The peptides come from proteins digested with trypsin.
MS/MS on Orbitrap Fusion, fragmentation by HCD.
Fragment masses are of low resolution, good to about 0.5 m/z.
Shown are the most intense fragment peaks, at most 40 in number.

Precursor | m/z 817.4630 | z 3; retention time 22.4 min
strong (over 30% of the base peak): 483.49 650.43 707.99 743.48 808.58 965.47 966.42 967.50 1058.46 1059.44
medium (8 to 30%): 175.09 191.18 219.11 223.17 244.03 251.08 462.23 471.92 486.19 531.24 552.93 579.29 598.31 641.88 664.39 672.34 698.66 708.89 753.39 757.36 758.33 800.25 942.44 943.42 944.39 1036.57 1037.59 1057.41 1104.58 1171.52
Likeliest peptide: HLAKAPAKESAPAAAAPAAQPALAAR (90%)
Mods: none; Elemental formula: C108H180N34O31; Monoisotopic mass: 2449.3554 Da; Explained intensity: 51%; Bond coverage: 6 of 25; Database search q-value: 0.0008; Observed mass: 2449.367 Da; Residues the ladder does not order: H1-L2, A3-A11, P12-A15, P17-Q20, P21-A25
Fragment ions: 966.42 = b21-18^2 | 707.99 = b15^2 | 965.47 = y10 | 743.48 = b16^2 | 808.58 = y18-18^2 | 1058.46 = b23-18^2 | 483.49 = y10^2 | 251.08 = b2 | 598.31 = y6 | 223.17 = a2 | 552.93 = b11^2 | 1104.58 = b11 | 1036.57 = y11 | 672.34 = b14^2 or b7-17 | 175.09 = y1